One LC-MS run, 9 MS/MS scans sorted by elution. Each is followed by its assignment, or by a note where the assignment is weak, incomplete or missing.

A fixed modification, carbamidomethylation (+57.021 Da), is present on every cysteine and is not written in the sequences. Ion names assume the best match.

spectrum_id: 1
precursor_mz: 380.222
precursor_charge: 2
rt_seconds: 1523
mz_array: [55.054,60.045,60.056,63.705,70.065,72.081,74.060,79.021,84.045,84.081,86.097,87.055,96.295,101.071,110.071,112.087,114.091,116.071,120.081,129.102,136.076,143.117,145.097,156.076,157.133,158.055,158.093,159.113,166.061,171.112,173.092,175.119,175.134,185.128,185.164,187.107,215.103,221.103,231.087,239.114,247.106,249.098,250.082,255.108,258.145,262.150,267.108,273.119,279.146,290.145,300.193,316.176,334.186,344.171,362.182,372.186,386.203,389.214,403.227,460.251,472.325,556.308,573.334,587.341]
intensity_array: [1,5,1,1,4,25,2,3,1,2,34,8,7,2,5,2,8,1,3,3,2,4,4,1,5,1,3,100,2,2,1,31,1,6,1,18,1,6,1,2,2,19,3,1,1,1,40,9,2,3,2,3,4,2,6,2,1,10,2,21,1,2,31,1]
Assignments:
* 60.045 = a1
* 72.081 = imm(V)
* 86.097 = imm(L/I)
* 112.087 = imm(R-NH3)
* 143.117 = internal AV-CO
* 157.133 = internal LA-CO
* 158.093 = y1-NH3
* 159.113 = a2
* 171.112 = internal AV
* 175.119 = y1
* 185.128 = internal LA
* 187.107 = b2
* 215.103 = internal VD
* 273.119 = y2-NH3
* 290.145 = y2
* 300.193 = b3
* 372.186 = y3-NH3
* 389.214 = y3
* 460.251 = y4
* 556.308 = y5-NH3
* 573.334 = y5
Peptide candidates:
  SVLAVDR 70%

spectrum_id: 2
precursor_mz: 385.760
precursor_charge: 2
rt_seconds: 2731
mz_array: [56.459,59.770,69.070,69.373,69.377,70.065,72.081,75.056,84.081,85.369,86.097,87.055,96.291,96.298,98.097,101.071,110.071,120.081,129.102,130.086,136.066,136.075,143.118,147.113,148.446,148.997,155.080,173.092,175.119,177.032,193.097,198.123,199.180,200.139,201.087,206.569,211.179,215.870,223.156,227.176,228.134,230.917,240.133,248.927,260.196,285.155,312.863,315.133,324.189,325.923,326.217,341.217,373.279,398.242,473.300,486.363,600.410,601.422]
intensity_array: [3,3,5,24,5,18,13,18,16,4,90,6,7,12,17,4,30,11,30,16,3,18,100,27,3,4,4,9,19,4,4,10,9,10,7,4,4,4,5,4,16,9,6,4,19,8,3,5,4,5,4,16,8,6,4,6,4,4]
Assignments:
* 72.081 = imm(V)
* 84.081 = imm(K-NH3)
* 86.097 = imm(L/I)
* 129.102 = y1-H2O
* 130.086 = y1-NH3
* 143.118 = a2
* 147.113 = y1
* 199.180 = internal LL-CO
* 200.139 = a3
* 227.176 = internal LL
* 228.134 = b3
* 260.196 = y2
* 341.217 = internal LGVA
* 373.279 = y3
* 398.242 = b5
* 600.410 = y6
Peptide candidates:
  GLGVALLK 75%

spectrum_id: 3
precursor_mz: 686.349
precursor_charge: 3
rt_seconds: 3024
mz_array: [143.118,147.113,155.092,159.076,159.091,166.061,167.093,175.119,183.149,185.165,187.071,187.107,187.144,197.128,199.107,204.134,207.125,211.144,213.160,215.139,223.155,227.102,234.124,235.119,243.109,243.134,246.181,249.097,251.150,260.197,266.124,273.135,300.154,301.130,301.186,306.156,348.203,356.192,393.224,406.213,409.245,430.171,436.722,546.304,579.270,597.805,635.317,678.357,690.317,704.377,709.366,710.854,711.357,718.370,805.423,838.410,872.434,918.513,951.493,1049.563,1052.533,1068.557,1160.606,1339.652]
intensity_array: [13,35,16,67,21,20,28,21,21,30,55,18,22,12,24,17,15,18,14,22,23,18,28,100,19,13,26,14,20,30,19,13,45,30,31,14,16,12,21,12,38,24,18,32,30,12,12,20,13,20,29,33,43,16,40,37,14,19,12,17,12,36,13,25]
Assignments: no assignments
Peptide candidates: no peptide assigned
Part of the spectrum fits: VINQLTGGLAGMAK, charge 2, m/z 686.88; its peaks: y1 147.113, b2 213.160, y4 406.213, y8 704.377, y9 805.423, y10 918.513, y12 1160.606

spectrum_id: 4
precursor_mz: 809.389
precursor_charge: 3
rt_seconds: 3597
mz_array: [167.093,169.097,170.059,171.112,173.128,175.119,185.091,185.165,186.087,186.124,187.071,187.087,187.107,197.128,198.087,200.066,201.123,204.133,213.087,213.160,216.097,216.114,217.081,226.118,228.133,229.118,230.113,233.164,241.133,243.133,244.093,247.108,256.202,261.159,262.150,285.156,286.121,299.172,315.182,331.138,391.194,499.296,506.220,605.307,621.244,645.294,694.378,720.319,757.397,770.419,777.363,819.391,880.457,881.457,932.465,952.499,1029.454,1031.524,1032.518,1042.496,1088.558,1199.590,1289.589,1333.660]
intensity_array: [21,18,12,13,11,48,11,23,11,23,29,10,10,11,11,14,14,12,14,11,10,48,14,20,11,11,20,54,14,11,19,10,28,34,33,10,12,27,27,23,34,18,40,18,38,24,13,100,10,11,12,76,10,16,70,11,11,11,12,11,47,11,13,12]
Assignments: no assignments
Peptide candidates: no confident match

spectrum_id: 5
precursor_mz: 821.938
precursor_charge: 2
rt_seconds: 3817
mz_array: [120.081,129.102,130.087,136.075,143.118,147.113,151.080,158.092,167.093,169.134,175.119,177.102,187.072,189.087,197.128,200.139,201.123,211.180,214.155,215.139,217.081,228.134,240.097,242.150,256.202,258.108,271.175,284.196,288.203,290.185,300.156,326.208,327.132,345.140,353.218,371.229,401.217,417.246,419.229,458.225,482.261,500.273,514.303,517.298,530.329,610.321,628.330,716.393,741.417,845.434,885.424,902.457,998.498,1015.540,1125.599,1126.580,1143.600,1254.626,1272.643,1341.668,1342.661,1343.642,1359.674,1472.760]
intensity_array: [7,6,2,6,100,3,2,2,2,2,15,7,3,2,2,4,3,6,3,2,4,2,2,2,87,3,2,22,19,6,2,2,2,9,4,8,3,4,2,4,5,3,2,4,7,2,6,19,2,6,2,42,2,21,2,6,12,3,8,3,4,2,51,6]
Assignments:
* 120.081 = imm(F)
* 143.118 = a2
* 158.092 = y1-NH3
* 175.119 = y1
* 214.155 = a3
* 242.150 = b3
* 271.175 = y2-NH3
* 288.203 = y2
* 998.498 = b10-NH3
* 1015.540 = b10
* 1472.760 = y13
Peptide candidates:
  LGADGNALFRQPDLR 75%

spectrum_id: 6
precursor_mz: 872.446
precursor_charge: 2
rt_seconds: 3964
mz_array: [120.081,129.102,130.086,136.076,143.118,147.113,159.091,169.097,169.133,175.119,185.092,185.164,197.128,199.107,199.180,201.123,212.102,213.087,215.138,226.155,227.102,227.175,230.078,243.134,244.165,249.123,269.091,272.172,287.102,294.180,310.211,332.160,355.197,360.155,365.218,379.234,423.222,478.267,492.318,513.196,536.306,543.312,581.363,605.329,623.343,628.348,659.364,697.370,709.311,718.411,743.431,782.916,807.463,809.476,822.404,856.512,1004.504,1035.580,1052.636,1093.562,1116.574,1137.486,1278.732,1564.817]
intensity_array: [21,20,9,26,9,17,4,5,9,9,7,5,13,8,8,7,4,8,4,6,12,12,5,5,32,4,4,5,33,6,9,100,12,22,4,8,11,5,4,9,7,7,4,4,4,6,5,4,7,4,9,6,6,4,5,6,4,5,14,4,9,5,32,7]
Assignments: no assignments
Peptide candidates: no reliable match

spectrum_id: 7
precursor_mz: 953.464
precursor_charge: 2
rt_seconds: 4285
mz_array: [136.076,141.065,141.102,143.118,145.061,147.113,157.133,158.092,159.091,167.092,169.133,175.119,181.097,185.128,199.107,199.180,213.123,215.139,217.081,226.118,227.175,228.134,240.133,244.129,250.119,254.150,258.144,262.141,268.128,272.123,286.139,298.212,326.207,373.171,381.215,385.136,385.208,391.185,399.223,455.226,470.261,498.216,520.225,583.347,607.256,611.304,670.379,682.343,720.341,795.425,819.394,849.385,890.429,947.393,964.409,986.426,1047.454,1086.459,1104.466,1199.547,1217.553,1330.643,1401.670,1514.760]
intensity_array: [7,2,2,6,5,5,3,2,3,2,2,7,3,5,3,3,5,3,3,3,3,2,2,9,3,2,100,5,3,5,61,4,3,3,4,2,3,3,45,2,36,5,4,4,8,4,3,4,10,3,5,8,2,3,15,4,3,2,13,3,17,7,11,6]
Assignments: no assignments
Peptide candidates: none found

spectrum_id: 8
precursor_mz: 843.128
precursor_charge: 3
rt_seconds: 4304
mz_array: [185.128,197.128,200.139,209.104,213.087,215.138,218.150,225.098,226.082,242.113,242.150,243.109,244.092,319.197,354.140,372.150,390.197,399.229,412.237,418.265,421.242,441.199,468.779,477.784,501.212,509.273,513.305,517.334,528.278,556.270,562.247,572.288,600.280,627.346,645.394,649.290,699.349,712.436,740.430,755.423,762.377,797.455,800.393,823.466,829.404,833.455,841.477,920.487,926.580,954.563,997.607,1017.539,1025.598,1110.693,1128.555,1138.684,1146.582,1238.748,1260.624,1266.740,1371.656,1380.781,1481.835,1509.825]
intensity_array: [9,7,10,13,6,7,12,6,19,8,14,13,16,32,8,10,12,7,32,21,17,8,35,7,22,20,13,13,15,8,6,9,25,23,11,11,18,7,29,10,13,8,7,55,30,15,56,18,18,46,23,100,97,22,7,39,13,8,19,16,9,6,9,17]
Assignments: no assignments
Peptide candidates: no reliable match

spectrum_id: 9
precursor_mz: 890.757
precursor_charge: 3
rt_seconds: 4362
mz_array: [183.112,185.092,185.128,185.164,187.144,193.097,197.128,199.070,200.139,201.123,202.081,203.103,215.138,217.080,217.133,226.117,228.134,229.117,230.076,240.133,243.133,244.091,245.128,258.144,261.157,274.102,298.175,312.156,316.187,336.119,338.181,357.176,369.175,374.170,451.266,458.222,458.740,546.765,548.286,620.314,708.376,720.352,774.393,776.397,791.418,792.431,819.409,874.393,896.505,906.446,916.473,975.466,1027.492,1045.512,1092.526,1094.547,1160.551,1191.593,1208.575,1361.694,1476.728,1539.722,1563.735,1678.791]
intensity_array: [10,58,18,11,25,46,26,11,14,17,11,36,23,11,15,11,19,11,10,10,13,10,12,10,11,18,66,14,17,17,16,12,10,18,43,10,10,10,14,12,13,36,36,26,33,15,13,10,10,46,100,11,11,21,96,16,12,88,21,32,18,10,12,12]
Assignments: no assignments
Peptide candidates: no peptide assigned

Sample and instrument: Origin (species): Escherichia coli. enzyme=trypsin. The fragmentation method was HCD, and the measurements were made on Q Exactive.